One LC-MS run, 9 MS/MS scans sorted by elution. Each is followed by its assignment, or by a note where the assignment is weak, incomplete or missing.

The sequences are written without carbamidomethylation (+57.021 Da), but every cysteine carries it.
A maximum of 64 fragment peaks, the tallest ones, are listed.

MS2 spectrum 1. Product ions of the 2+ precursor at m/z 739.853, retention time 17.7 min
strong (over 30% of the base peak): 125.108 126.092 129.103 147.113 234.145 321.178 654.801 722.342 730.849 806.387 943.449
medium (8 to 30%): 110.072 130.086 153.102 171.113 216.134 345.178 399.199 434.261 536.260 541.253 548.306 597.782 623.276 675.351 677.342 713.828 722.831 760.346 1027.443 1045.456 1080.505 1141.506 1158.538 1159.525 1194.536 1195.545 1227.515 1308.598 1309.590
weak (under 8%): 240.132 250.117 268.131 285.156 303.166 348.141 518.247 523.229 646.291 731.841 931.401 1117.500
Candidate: [Acetyl]-KNNHHEENISSK - 90%
Chemical formula: C60H95N21O23
Backbone bonds with an ion: 11 of 11
Matched peaks:
110.072 immonium H
129.103 y1-H2O
130.086 y1-NH3
147.113 y1
171.113 b1
216.134 y2-H2O
234.145 y2
268.131 b2-NH3
285.156 b2
303.166 y3-H2O
321.178 y3
399.199 b3
434.261 y4
518.247 b4-H2O
523.229 b8²⁺
536.260 b4
548.306 y5
597.782 y10²⁺
623.276 b10²⁺
646.291 y11-NH3²⁺
654.801 y11²⁺
677.342 y6
730.849 precursor-H2O²⁺
806.387 y7
931.401 b7
943.449 y8
1027.443 b8-H2O
1045.456 b8
1080.505 y9
1141.506 b9-NH3
1158.538 b9
1194.536 y10
1195.545 y10 isotope
1308.598 y11

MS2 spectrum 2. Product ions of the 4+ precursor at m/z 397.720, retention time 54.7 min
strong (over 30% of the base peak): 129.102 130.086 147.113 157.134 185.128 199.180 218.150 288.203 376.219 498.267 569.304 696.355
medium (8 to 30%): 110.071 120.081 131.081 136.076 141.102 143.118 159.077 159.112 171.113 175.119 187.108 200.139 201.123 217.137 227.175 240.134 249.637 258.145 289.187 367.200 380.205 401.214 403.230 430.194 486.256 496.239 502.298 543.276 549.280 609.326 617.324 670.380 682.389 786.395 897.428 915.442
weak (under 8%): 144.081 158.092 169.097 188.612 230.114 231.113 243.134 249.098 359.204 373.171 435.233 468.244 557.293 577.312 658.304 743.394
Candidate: AIEKN[Deamidated]LKEDGISAAK - 95%
Chemical formula: C68H118N18O25
Backbone bonds with an ion: 7 of 14
Matched peaks:
129.102 y1-H2O
130.086 y1-NH3
147.113 y1
157.134 a2
185.128 b2
188.612 y4²⁺
200.139 y2-H2O
201.123 y2-NH3
218.150 y2
230.114 SAA internal
240.134 GIS-H2O internal
258.145 GIS internal
289.187 y3
373.171 EKN[Deamidated] internal
376.219 y4
430.194 KEDG internal
486.256 IEKN[Deamidated] internal
557.293 b5
670.380 b6

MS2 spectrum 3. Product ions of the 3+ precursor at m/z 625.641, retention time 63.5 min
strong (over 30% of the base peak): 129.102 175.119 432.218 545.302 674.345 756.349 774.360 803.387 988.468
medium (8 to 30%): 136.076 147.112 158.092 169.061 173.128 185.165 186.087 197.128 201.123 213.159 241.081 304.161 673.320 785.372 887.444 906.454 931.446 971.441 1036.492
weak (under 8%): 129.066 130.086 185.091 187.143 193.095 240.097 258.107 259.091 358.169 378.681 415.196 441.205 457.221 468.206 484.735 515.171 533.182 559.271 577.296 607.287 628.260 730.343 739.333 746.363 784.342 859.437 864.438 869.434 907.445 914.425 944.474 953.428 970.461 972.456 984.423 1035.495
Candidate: KLSDDNTIGQEEIQQ[Deamidated]R - 98%
Chemical formula: C76H127N23O32
Backbone bonds with an ion: 10 of 15
Matched peaks:
158.092 y1-NH3
173.128 LS-CO internal
175.119 y1
186.087 GQ internal
201.123 LS internal
240.097 QE-H2O internal
241.081 EE-H2O internal
258.107 QE internal
259.091 EE internal
304.161 y2
378.681 b7-H2O²⁺
415.196 y3-NH3
432.218 y3
457.221 y7-H2O²⁺
545.302 y4
559.271 b5
674.345 y5
746.363 a7
756.349 b7-H2O
774.360 b7
785.372 y6-H2O
803.387 y6
869.434 b8-H2O
887.444 b8
914.425 y7-NH3
931.446 y7
944.474 b9
970.461 y8-H2O
971.441 y8-NH3
988.468 y8

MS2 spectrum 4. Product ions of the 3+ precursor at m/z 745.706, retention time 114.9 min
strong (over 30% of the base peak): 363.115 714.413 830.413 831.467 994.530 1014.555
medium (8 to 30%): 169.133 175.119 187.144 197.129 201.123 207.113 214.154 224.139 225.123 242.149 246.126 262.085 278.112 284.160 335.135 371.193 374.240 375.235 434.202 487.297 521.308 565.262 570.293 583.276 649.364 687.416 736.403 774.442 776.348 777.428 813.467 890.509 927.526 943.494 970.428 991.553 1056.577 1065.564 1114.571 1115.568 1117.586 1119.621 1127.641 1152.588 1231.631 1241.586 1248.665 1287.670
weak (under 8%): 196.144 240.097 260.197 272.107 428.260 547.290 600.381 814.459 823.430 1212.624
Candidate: [Acetyl]-KHEALM[Oxidation]SDLSAYGSSIQALR - 65%; K[Acetyl]HEALM[Oxidation]SDLSAYGSSIQALR - 5%; something unlisted - 30%
Matched peaks under the best match:
175.119 y1
487.297 y4
600.381 y5
687.416 y6
774.442 y7
813.467 y8-H2O
831.467 y8
970.428 b8
994.530 y9
1065.564 y10
1152.588 y11
1241.586 b11
1248.665 y12-NH3

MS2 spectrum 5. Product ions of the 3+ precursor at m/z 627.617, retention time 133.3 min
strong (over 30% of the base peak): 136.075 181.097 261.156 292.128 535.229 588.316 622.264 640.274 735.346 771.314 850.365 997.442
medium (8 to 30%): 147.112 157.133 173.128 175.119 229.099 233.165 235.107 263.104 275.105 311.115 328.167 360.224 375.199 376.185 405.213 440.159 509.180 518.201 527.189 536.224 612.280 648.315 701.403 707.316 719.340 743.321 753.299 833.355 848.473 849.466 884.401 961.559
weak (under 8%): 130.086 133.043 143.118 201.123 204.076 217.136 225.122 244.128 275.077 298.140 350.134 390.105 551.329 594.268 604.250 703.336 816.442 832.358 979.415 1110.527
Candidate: [Delta:H(2)C(2)]-M[Oxidation]HESLMLFDSICNNK - 85%; something unlisted - 15%
Backbone bonds with an ion: 13 of 14
Matched peaks:
130.086 y1-NH3
133.043 immonium C(cam)
147.112 y1
173.128 SL-CO internal
201.123 SL internal
235.107 FD-CO internal
244.128 y2-NH3
261.156 y2
263.104 FD internal
311.115 b2
350.134 FDS internal
375.199 y3
376.185 LFD internal
440.159 b3
509.180 b4-H2O
518.201 y4-NH3
527.189 b4
535.229 y4
612.280 y10-H2O²⁺
622.264 b5-H2O
640.274 b5
648.315 y5
707.316 b6-CH4SO
735.346 y6
743.321 a6
753.299 b6-H2O
771.314 b6
832.358 y7-H2O
833.355 y7-NH3
850.365 y7
884.401 b7
997.442 y8
1110.527 y9

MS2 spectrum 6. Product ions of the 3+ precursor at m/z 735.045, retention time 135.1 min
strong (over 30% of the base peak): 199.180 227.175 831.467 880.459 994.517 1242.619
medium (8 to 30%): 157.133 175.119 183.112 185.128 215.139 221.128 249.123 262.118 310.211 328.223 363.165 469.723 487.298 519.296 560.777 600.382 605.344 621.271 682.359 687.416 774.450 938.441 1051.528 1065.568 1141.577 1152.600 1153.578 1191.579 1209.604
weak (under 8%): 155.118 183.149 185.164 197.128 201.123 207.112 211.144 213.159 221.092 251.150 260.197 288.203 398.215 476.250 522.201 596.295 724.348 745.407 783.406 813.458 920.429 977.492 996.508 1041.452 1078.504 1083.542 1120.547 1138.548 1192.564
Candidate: [Delta:H(2)C(2)]-KHEALMSDLSAYGSSIQALR - 85%; something unlisted - 15%
Backbone bonds with an ion: 13 of 19
Matched peaks:
155.118 b1
157.133 AL-CO internal
175.119 y1
183.112 LS-H2O internal
185.128 AL internal
201.123 LS internal
221.092 YG internal
288.203 y2
469.723 b8²⁺
487.298 y4
560.777 b10-H2O²⁺
596.295 b11-H2O²⁺
600.382 y5
605.344 b5
687.416 y6
774.450 y7
813.458 y8-H2O
831.467 y8
920.429 b8-H2O
938.441 b8
977.492 y9-NH3
994.517 y9
1051.528 b9
1065.568 y10
1120.547 b10-H2O
1138.548 b10
1152.600 y11
1191.579 b11-H2O
1192.564 b11-NH3
1209.604 b11

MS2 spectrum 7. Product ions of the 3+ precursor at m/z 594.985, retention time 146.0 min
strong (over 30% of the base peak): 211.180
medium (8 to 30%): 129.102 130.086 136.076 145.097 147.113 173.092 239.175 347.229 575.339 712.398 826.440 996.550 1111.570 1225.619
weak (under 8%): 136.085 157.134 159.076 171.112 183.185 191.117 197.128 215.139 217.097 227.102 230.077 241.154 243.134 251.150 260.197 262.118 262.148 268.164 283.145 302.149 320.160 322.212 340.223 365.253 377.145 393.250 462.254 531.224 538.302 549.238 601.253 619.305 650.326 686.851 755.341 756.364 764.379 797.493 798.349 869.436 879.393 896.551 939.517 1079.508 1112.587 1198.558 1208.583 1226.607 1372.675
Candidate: [Delta:H(2)C(2)]-VITAFNDGLNHLDSLK - 85%; something unlisted - 15%
Backbone bonds with an ion: 14 of 15
Matched peaks:
129.102 y1-H2O
130.086 y1-NH3
145.097 TA-CO internal
147.113 y1
171.112 GL internal
173.092 TA internal
197.128 IT-H2O internal
211.180 a2
215.139 IT internal
230.077 ND internal
239.175 b2
251.150 HL internal
260.197 y2
262.118 FN internal
302.149 TAF-H2O internal
320.160 TAF internal
322.212 b3-H2O
340.223 b3
347.229 y3
377.145 FND internal
393.250 b4-H2O
462.254 y4
575.339 y5
686.851 y12²⁺
712.398 y6
764.379 y14-NH3²⁺
826.440 y7
939.517 y8
996.550 y9
1111.570 y10
1225.619 y11
1372.675 y12

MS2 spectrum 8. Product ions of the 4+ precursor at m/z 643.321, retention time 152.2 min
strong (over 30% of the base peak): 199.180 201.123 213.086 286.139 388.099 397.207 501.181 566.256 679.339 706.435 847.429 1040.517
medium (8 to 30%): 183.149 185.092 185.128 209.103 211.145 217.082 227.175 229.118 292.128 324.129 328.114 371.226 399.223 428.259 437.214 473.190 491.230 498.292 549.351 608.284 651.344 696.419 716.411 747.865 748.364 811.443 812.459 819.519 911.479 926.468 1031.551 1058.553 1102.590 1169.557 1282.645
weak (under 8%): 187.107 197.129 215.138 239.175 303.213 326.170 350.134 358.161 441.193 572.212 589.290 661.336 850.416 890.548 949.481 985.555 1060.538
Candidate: AHDLELPALDPDLENDDFFVRK as its M+1 isotope - 99%
Chemical formula: C115H173N29O38
Backbone bonds with an ion: 15 of 21
Matched peaks:
209.103 b2
303.213 y2
324.129 b3
326.170 LDP internal
328.114 DPD internal
358.161 DLE internal
397.207 PALD internal
437.214 b4
549.351 y4
566.256 b5
651.344 a6
661.336 b6-H2O
679.339 b6
696.419 y5
747.865 y12²⁺
748.364 y12²⁺ isotope
811.443 y6
847.429 b8
926.468 y7
1040.517 y8
1169.557 y9
1282.645 y10

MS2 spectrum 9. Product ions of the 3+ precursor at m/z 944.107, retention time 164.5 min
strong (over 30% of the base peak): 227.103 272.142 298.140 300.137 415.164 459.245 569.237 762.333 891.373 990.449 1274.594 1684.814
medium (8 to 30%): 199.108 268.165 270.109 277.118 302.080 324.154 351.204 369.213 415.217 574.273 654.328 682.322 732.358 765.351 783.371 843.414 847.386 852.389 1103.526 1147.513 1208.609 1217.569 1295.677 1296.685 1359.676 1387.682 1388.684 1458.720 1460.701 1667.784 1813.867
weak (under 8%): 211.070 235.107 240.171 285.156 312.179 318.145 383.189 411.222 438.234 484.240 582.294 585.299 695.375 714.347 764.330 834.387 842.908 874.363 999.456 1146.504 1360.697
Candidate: [Delta:H(2)C(2)]-ICDPGLTSFEPEALGNLVEGMDFHR - 90%
Backbone bonds with an ion: 18 of 24
Matched peaks:
199.108 EP-CO internal
227.103 EP internal
235.107 SF internal
268.165 PGL internal
270.109 DPG internal
272.142 a2
277.118 FE internal
285.156 LGN internal
298.140 PEA internal
300.137 b2
312.179 y2
369.213 PGLT internal
383.189 DPGL internal
411.222 PEAL internal
415.164 b3
459.245 y3
569.237 b5
574.273 y4
654.328 a6
682.322 b6
762.333 y6
765.351 b7-H2O
783.371 b7
834.387 y15-NH3²⁺
842.908 y15²⁺
852.389 b8-H2O
874.363 y7-NH3
891.373 y7
990.449 y8
999.456 b9-H2O
1103.526 y9
1146.504 b10
1217.569 y10
1274.594 y11
1387.682 y12
1388.684 y12 isotope
1458.720 y13
1667.784 y15-NH3
1684.814 y15
1813.867 y16

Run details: Biological source: Mus musculus. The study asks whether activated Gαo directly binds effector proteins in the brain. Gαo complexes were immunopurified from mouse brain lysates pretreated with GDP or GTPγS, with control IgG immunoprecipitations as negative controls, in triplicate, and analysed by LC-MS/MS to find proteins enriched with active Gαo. Recorded for this sample: material: whole brain lysate immunoprecipitate; treatment: anti-Gαo IP, GDP; dose: 100 µM nucleotide; extract: gel plug in-gel tryptic digest. Proteolysis was carried out with trypsin. Instrument | Q Exactive Plus.